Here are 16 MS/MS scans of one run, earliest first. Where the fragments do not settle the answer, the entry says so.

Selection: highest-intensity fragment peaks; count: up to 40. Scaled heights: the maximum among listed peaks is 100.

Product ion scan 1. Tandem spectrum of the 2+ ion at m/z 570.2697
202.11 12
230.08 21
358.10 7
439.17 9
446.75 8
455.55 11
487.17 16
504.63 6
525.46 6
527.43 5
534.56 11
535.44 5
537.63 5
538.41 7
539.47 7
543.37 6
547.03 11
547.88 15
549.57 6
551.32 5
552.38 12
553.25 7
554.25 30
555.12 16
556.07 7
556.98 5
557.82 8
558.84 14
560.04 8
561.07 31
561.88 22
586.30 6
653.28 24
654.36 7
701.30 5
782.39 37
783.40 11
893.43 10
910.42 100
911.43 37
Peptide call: [+57.0215]-TAQEVDTYR
Probability correct: 65%
Lower-ranked matches: something else [35%]
Labelled peaks: {"a2": 202.11, "b2": 230.08, "b3": 358.10, "y3": 439.17, "y7-18^2+": 446.75, "y7^2+": 455.55, "b4": 487.17, "y4": 554.25, "precursor-18^2+": 561.07, "b5": 586.30, "y5": 653.28, "y5 M+1": 654.36, "b6": 701.30, "y6": 782.39, "y6 M+1": 783.40, "y7-17": 893.43, "y7": 910.42, "y7 M+1": 911.43}

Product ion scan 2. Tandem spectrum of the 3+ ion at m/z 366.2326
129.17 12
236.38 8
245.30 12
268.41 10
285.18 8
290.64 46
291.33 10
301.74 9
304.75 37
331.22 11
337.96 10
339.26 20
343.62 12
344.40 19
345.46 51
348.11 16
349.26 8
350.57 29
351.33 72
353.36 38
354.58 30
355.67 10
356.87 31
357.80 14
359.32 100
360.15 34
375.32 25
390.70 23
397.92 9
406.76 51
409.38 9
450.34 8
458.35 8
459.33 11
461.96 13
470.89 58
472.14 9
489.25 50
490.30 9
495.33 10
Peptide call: [+57.0215]-VKPLLNSIR
Probability correct: 65%
Lower-ranked matches: something else [35%]
Labelled peaks: {"a1": 129.17, "y4^2+": 245.30, "b2": 285.18, "y5^2+": 301.74, "b5^2+": 304.75, "y3": 375.32, "y7^2+": 406.76, "b8^2+ or y8-18^2+": 461.96, "y8^2+": 470.89, "y4": 489.25, "y4 M+1": 490.30, "b4": 495.33}

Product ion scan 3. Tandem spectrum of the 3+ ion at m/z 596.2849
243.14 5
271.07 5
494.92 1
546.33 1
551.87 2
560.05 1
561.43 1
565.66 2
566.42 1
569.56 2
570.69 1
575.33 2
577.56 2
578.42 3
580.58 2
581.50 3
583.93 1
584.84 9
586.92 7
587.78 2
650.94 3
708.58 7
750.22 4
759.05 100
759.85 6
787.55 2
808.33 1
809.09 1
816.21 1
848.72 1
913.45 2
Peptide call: [+57.0215]-NVTDVVNTC[+57.0215]HDAGISK
Probability correct: 35%
Lower-ranked matches: something else [65%]
Labelled peaks: {"a2": 243.14, "b2": 271.07, "y12^2+": 650.94, "y13^2+": 708.58, "y14^2+": 759.05}

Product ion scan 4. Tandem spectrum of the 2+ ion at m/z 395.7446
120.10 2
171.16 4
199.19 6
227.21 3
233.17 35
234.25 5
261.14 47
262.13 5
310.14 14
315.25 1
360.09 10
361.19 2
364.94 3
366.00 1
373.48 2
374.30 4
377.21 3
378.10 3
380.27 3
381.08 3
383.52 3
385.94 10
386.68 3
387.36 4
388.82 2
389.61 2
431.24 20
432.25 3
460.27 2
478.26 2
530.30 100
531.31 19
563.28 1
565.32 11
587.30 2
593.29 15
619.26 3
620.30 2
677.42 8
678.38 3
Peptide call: unknown

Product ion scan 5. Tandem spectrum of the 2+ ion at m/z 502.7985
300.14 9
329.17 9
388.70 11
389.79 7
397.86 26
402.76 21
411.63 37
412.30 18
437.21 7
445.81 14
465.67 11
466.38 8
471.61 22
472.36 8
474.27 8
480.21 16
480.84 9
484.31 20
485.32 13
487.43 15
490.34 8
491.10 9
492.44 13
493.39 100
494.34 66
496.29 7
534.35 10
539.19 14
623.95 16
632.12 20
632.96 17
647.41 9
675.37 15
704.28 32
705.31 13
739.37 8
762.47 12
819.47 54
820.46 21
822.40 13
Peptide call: [+57.0215]-KGDIFLVR
Probability correct: 80%
Lower-ranked matches: K[+57.0215]GDIFLVR [5%]
The fragments leave the site open.
Labelled peaks (top candidate): {"precursor-18^2+": 493.39, "y4": 534.35, "y5": 647.41, "y6": 762.47, "y7": 819.47, "y7 M+1": 820.46}

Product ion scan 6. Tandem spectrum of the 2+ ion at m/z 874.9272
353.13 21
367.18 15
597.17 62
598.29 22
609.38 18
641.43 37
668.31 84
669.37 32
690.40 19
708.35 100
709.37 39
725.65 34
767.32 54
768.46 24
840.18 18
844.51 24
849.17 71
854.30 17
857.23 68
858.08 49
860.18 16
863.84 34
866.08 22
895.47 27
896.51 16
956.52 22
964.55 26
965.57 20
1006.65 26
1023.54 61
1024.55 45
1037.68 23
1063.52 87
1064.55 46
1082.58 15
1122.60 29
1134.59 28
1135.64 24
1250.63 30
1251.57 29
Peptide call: E[+57.0215]LAQQVQQVADDYGK
Probability correct: 40%
Lower-ranked matches: [+57.0215]-ELAQQVQQVADDYGK [20%]; something else [40%]
The fragments leave the site open.
Labelled peaks (top candidate): {"b3-18": 353.13, "y3": 367.18, "y5": 597.17, "y5 M+1": 598.29, "b5-18": 609.38, "y6": 668.31, "y6 M+1": 669.37, "b6-18": 708.35, "b6-18 M+1": 709.37, "y13^2+": 725.65, "y7": 767.32, "y7 M+1": 768.46, "precursor-18^2+": 866.08, "y8": 895.47, "y8 M+1": 896.51, "b8-18": 964.55, "b8-18 M+1": 965.57, "y9": 1023.54, "y9 M+1": 1024.55, "y10": 1122.60, "b10-18": 1134.59, "y11": 1250.63, "y11 M+1": 1251.57}

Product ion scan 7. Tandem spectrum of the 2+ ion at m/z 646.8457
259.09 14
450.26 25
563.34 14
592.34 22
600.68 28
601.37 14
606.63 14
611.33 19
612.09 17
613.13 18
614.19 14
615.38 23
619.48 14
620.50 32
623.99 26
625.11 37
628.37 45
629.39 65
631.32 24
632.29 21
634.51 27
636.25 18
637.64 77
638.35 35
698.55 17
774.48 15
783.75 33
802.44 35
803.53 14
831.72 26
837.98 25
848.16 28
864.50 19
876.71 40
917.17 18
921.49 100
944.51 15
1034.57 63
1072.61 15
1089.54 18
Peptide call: [+57.0215]-NSLGSDVLFVGK
Probability correct: 40%
Lower-ranked matches: something else [60%]
Labelled peaks: {"b2": 259.09, "y4": 450.26, "y5": 563.34, "b6": 631.32, "precursor-18^2+": 637.64, "y8": 864.50, "y9": 921.49, "y10": 1034.57, "b10-17": 1072.61, "b10": 1089.54}

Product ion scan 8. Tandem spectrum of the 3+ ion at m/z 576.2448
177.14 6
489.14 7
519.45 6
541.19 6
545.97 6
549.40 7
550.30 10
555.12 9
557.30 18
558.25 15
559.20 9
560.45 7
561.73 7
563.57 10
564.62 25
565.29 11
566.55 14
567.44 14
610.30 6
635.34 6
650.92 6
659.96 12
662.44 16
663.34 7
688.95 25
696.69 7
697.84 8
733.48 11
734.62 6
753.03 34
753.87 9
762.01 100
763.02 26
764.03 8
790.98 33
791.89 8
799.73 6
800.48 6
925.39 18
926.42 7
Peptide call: GFGFVYFQSHDAADK with a calcium ion in place of two protons (+37.947 Da) (unlocalised)
Probability correct: 90%
Lower-ranked matches: -
Labelled peaks: {"a2": 177.14, "y5": 557.30, "y10^2+": 610.30, "y11-18^2+": 650.92, "y11^2+": 659.96, "b11^2+": 662.44, "b12-18^2+": 688.95, "b12^2+": 697.84, "y12^2+ or b13^2+": 733.48, "y13-18^2+": 753.03, "y13^2+": 762.01, "b14^2+": 790.98}

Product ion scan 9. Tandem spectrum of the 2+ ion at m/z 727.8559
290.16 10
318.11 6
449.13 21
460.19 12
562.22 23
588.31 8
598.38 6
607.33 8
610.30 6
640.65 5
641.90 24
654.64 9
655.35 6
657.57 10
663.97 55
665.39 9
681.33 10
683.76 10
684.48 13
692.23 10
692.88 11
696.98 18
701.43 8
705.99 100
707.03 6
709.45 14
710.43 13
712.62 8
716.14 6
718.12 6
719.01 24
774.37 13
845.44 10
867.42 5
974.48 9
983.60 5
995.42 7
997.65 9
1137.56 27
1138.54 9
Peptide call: [+57.0215]-FIYEAWQGVER
Probability correct: 70%
Lower-ranked matches: something else [30%]
Labelled peaks: {"a2": 290.16, "b2": 318.11, "y4": 460.19, "y5": 588.31, "b4": 610.30, "b5": 681.33, "precursor-18^2+": 719.01, "y6": 774.37, "y7": 845.44, "b6": 867.42, "y8": 974.48, "b7": 995.42, "y9": 1137.56, "y9 M+1": 1138.54}

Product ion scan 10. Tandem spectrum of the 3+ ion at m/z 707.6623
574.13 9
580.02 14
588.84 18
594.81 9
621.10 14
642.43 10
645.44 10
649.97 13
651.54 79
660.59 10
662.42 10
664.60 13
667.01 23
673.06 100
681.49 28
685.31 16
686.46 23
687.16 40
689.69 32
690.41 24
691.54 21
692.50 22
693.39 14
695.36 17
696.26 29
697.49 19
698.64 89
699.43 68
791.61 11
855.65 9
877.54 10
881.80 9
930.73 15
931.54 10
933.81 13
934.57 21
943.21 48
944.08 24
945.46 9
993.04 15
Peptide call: unidentified

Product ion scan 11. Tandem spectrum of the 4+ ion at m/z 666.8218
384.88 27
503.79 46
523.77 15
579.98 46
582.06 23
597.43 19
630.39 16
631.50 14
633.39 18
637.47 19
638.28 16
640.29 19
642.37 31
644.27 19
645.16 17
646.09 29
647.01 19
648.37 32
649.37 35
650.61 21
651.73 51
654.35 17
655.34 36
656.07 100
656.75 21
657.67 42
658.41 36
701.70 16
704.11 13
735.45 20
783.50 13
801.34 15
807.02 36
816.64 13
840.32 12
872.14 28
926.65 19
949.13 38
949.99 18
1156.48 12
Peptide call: VFNTTPDDLDLHVIYDVSHNIAK plus a calcium ion in place of two protons (+37.947 Da), site not determined
Probability correct: 90%
Lower-ranked matches: -
Labelled peaks: {"y7^2+": 384.88, "y13^3+": 503.79, "y9^2+": 523.77, "y15^3+": 579.98, "b6-18": 642.37, "y18^3+": 701.70, "b12^2+": 704.11, "y21^3+": 807.02, "b21^3+": 816.64, "b22^3+": 840.32, "y16^2+": 926.65, "b16^2+": 949.13, "b10": 1156.48}

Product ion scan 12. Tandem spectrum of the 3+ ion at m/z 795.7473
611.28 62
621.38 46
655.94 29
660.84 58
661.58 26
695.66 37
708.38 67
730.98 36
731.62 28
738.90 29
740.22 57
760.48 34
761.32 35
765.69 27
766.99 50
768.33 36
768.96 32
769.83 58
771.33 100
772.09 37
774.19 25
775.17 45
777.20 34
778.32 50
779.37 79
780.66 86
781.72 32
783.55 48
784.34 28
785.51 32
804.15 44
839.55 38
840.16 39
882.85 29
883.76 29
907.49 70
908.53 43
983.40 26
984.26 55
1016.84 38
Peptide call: unassigned

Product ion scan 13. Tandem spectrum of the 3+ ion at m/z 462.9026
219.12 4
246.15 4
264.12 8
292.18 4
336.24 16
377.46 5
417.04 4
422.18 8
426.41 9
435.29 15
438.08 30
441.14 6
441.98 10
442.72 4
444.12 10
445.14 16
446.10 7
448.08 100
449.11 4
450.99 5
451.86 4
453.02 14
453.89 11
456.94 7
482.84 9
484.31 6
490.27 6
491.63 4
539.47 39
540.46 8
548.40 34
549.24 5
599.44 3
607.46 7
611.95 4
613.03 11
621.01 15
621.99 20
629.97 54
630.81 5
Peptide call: HSHSRIEYMVK
Probability correct: 25%
Lower-ranked matches: VIYRALDELEK, carrying a calcium ion in place of two protons (+37.947 Da) at an undetermined site [15%]; something else [60%]
The fragments do not clearly separate these candidates.
Labelled peaks (top candidate): {"y2": 246.15, "b10^2+": 621.01}

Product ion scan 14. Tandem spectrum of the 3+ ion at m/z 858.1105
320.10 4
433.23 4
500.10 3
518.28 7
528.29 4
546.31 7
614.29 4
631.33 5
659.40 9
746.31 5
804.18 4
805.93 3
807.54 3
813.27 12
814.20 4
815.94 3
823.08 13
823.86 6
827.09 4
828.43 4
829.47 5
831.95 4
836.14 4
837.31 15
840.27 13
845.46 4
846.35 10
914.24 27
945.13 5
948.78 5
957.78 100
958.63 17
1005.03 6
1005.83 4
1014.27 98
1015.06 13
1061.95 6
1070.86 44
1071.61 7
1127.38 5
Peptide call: N[+0.9840]GFLLLSDSNTTVLGGEVEHLIDK
Probability correct: 85%
Lower-ranked matches: something else [15%]
Explained intensity: 64% | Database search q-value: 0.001
Labelled peaks: {"b3": 320.10, "b4": 433.23, "a5": 518.28, "b5-18": 528.29, "b5": 546.31, "b6": 659.40, "y15^2+": 813.27, "y17^2+": 914.24, "y18^2+": 957.78, "y19-18^2+": 1005.03, "y19^2+": 1014.27, "y20^2+": 1070.86}

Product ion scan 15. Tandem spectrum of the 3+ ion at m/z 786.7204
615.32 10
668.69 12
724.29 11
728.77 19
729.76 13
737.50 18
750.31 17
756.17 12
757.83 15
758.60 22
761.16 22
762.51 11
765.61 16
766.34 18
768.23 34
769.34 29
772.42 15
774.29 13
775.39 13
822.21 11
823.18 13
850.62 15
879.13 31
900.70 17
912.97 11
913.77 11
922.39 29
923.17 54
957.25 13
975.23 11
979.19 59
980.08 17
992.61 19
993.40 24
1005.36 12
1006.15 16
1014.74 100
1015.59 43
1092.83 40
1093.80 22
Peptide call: none found

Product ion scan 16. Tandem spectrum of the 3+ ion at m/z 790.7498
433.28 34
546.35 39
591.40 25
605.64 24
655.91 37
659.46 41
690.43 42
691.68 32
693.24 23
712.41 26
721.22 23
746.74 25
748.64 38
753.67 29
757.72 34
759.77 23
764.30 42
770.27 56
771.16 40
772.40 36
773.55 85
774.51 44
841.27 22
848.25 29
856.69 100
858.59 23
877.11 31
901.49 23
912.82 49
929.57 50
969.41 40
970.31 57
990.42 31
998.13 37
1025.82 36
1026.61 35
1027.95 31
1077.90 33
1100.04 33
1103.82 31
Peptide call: [+57.0215]-DGADIHSDLFISIAQAILGGTAK
Probability correct: 25%
Lower-ranked matches: DGADIH[+57.0215]SDLFISIAQAILGGTAK [5%]; something else [70%]
The fragments leave the site open.
Labelled peaks (top candidate): {"y5": 433.28, "y6": 546.35, "y7": 659.46, "y8-18 or b13-18^2+": 712.41, "b13^2+": 721.22, "b16^2+": 856.69, "y9": 858.59, "y10": 929.57, "b19^2+": 998.13, "y22^2+": 1100.04}

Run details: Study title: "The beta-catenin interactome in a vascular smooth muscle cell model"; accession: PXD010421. The sample derives from Rattus norvegicus. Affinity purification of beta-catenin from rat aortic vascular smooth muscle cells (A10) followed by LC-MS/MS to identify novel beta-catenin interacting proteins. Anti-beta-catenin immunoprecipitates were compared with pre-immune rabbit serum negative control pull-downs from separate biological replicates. Sample details: strain: A10 (ATCC CRL-1476); material: aortic vascular smooth muscle cells; medium: high glucose DMEM with 10% fetal bovine serum; treatment: rabbit serum control pull-down; extract: immunoprecipitate eluate. The protein sample was treated with trypsin for digestion. Instrument = LTQ Orbitrap Elite; fragmentation = CID. Fragment m/z values are accurate only to about 0.5.